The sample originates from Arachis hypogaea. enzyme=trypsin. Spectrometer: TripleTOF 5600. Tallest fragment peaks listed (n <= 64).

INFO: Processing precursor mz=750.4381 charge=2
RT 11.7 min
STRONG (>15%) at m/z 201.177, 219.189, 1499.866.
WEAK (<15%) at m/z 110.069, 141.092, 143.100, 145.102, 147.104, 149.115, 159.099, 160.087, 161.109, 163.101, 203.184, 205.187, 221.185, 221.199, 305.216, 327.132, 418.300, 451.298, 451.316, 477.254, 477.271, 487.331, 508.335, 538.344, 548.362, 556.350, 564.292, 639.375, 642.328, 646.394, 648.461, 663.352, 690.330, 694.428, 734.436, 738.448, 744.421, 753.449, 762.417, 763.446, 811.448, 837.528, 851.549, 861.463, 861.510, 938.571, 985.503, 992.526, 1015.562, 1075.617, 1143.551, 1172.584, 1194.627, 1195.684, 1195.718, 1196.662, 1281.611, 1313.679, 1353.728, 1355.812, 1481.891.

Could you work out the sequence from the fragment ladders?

The precursor appears at m/z 750.4381 with charge 2+; its neutral mass is 1498.862 Da.

y series, C-terminal end first, starting from the mass of water plus a proton (19.018):
y1 451.316: +432.298 = K(+304.21)
y2 508.335: +57.019 = G
y3 639.375: +131.040 = M
y4 738.448: +99.073 = V
y5 837.528: +99.080 = V
Difference between MH+ and the last y ion: 662.34 = residues left unassigned

From the N-terminus, the b series, with one proton (1.007) as its origin:
b2 477.254: +476.247 = a gap, perhaps D + G, after taking off the terminal +304.21
b3 564.292: +87.038 = S
b4 663.352: +99.060 = V
b5 762.417: +99.065 = V
b7 992.526: +230.109 = a gap, perhaps E + T, or M + V
Difference between MH+ less water and the last b ion: 489.33 = a gap, perhaps G + K(+304.21)

Partial sequence: [476.247 Da]SVVVMGK[iTRAQ8plex].

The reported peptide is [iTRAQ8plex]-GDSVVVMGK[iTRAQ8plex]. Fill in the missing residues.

476.247 = [iTRAQ8plex]-GD (calculated 476.254)
Calculated mass 1498.864 Da; observed 1498.862 Da.

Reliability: confident
Peaks accounted for: 451.316 -> y1, 508.335 -> y2, 639.375 -> y3, 738.448 -> y4, 837.528 -> y5, 477.254 -> b2, 564.292 -> b3, 663.352 -> b4, 762.417 -> b5, 861.510 -> b6, 992.526 -> b7, 744.421 -> b5-H2O, 1499.866 -> p